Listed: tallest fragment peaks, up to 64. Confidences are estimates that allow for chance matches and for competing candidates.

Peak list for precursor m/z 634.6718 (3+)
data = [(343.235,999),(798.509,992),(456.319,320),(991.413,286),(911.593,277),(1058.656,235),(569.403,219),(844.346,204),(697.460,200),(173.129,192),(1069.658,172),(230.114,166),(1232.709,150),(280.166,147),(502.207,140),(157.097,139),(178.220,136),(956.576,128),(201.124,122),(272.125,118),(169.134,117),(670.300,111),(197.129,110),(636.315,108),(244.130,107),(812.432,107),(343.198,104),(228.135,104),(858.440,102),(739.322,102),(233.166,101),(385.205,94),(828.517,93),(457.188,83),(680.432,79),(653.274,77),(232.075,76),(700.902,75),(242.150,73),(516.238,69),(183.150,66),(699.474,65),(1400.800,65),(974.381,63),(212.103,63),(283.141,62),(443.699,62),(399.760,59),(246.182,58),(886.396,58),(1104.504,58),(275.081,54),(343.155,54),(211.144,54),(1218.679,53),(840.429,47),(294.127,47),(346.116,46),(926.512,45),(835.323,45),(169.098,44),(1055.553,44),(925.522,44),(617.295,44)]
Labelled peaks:
y2 246.182
y3 343.235
y4 456.319
y5 569.403
y6 697.460
y7 798.509
y7 2+ 399.760
y8 911.593
y9 1058.656
y10 1232.709
y12 1400.800
y12 2+ 700.902
b2 157.097
b3 228.135
b5 502.207
b7 670.300
b8 844.346
b9 991.413
b10 1104.504
y6-NH3 680.432
b7-NH3 653.274
b9-NH3 974.381
internal PA 169.098
internal PV-CO 169.134
internal LP-CO 183.150
internal PV 197.129
internal LP 211.144
internal NP 212.103
internal TQ 230.114
internal AC[+57.0215] 232.075
internal QL 242.150
internal C[+57.0215]N 275.081
internal NPA 283.141
internal ITQ 343.198
internal AC[+57.0215]N 346.116
internal NPAC[+71.0371] 457.188
Top candidate: GVAC[+57.0215]NPAC[+71.0371]FITQLLPVK
Assignment confidence: more likely than not, 75%
Not ruled out: none found
Observed mass: 1900.994 Da

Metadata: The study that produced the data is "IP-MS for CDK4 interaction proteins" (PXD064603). This one is from Homo sapiens. Conditions of this sample: strain: HEK-293T; material: cells; genotype: Flag-CDK4 overexpression; treatment: anti-Flag immunoprecipitation; time: 48 h after transfection; extract: Flag M2-agarose pull-down, SDS-PAGE. Enzyme: trypsin. Tandem mass spectra were obtained on Orbitrap Fusion Lumos by means of HCD fragmentation.